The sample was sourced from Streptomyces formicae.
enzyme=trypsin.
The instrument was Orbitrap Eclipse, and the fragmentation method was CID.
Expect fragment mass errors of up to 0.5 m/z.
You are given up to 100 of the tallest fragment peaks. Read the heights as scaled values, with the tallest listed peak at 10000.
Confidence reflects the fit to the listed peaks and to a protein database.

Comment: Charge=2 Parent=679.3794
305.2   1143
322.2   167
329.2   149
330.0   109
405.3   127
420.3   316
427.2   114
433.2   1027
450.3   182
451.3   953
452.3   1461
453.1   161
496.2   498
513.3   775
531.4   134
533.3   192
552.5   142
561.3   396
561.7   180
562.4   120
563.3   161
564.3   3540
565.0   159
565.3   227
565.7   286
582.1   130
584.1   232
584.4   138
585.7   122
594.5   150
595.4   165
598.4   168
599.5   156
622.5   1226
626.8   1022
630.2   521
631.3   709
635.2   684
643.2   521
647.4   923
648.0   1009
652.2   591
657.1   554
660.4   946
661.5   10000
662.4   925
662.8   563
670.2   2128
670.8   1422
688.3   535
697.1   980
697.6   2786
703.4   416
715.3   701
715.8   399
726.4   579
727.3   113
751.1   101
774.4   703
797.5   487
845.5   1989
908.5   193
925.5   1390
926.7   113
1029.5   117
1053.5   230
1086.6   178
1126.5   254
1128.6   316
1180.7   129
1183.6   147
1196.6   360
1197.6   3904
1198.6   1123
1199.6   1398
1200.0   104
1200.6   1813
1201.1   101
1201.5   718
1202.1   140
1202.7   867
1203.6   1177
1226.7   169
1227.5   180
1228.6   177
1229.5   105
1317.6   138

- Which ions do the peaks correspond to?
  b1 = 433.2, y5-NH3 = 496.2, y5 = 513.3, b2 = 561.3, parent-H2O++ = 670.2, b4 = 703.4, y8 = 726.4, y8 isotope = 727.3, b5 = 774.4, y9 = 797.5, b6 = 845.5, y10 = 925.5

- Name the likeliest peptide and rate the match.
  [+304.2071]-QQAAAAPSGPR
Estimated probability: 99%

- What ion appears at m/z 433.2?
  The m/z 433.2 peak is b1, meaning the first residue (Q), charge 1+.

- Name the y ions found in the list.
  y5, y8, y9 and y10.

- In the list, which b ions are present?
  b1, b2, b4, b5 and b6.

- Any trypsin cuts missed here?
  Zero.